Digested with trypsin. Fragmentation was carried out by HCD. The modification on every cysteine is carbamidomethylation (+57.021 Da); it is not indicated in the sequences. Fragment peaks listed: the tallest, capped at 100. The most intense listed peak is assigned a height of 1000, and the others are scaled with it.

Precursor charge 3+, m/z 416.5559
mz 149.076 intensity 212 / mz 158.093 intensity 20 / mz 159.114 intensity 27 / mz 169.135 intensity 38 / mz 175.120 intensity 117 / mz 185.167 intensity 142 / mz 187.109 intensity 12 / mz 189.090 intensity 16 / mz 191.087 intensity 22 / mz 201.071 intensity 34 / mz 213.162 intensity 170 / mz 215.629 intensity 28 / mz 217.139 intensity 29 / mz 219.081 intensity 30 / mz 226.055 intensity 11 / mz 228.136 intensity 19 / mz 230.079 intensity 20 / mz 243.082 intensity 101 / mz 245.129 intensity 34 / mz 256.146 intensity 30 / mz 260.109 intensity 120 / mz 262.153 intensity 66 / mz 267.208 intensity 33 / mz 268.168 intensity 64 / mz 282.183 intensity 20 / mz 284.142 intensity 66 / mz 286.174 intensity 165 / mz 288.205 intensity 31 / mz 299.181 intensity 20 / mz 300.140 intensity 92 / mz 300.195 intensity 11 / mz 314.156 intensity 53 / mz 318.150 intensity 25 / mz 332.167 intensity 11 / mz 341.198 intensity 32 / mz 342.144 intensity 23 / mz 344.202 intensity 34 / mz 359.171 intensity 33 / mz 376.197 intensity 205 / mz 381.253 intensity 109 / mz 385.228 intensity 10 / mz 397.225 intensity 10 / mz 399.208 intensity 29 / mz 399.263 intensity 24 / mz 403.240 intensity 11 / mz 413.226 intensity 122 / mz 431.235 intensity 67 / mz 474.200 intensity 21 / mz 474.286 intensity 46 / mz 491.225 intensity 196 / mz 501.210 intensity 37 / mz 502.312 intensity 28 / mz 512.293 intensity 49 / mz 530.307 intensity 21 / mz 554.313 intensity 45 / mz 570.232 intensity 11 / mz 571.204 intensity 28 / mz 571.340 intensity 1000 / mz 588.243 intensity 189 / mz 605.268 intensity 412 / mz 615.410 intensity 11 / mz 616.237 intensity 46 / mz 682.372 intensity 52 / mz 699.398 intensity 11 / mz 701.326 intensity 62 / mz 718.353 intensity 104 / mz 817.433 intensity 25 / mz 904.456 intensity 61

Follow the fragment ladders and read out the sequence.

Precursor m/z 416.5559, charge 3+, neutral mass 1246.646 Da.

y ions, from the C-terminus, starting at water plus a proton (19.018):
y1 175.120: +156.102 = R
y2 262.153: +87.033 = S
y3 376.197: +114.044 = N
y4 491.225: +115.028 = D
y5 605.268: +114.043 = N
y6 718.353: +113.085 = L/I
y8 904.456: +186.103 = tentatively S + V, order unknown
From: last y ion; to: whole peptide (MH+); difference: 343.20 = a stretch that the mass alone does not identify

The b ions, taken from the N-terminus, build up from a proton (1.007):
b2 213.162: +212.155 = tentatively L/I + V, order unknown
b3 344.202: +131.040 = M
b4 431.235: +87.033 = S
b5 530.307: +99.072 = V

These steps get as far as {212.155}MSVLNDNSR, leaving the gaps open. L is written for L/I.

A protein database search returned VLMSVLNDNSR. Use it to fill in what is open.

212.155 = VL (calculated 212.152)
Its calculated mass is 1246.634 Da, and the precursor gives 1246.646.

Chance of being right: 99%
Fragment assignments: 158.093 y1-17, 159.114 int SV-28, 175.120 y1, 185.167 a2, 187.109 int SV, 191.087 int MS-28, 201.071 int MS-18, 213.162 b2, 219.081 int MS, 228.136 int LN, 230.079 int ND, 245.129 y2-17, 262.153 y2, 282.183 int SVL-18, 300.140 int MSV-18, 300.195 int SVL, 314.156 int LMS-18, 318.150 int MSV, 332.167 int LMS, 344.202 b3, 359.171 y3-17, 376.197 y3, 403.240 a4, 413.226 b4-18, 431.235 b4, 474.200 y4-17, 491.225 y4, 502.312 a5, 512.293 b5-18, 530.307 b5, 588.243 y5-17, 605.268 y5, 701.326 y6-17, 718.353 y6, 904.456 y8